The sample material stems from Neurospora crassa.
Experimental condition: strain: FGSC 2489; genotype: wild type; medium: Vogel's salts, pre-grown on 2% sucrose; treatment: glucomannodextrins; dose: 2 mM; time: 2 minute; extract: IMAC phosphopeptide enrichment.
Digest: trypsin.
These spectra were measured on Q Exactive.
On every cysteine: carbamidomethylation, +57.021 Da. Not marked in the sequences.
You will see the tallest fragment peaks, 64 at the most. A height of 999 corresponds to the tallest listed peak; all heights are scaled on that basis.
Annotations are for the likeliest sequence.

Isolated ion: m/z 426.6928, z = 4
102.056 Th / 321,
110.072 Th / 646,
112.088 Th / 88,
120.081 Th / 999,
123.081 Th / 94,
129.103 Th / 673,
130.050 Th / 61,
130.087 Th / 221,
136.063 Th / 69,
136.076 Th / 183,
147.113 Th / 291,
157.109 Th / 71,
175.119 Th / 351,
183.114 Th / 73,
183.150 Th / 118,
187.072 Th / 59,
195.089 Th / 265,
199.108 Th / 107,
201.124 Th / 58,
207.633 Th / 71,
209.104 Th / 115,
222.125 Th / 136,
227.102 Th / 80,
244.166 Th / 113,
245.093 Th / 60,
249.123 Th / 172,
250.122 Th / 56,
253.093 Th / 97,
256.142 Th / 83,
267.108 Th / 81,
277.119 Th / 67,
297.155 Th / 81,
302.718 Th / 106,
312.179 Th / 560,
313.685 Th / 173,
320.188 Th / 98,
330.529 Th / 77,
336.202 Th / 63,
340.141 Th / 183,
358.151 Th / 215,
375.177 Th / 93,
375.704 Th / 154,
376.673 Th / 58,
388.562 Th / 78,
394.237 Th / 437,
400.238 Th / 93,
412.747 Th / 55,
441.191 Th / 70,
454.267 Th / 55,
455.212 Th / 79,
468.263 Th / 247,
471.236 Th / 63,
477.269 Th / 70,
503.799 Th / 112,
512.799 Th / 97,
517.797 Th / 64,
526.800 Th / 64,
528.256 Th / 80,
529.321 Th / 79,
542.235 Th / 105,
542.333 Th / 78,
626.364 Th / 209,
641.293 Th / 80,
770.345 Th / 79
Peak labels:
immonium F: 120.08
immonium H: 110.07
y2+: 312.18
y1+: 175.12
immonium E: 102.06
b2+: 195.09
b3+: 358.15
immonium Y: 136.08
b3-H2O+: 340.14
y4+: 542.24
immonium R-NH3: 112.09
b5+: 528.26
y5+: 641.29
y6+: 770.35
y1-H2O+: 157.11
y7-H2O++: 441.19
b4+: 471.24
y6-H2O++: 376.67
Assignment: HGYIGEFEEVDDHR isolated at M+1 [0.90]
Modifications: none; Calculated monoisotopic mass: 1701.7383 Da; Intensity explained: 44%; Bonds covered: 9 of 13; Measured neutral mass: 1702.742 Da (M+1 peak); Stretches of unproven order: H1-G2, E6-E8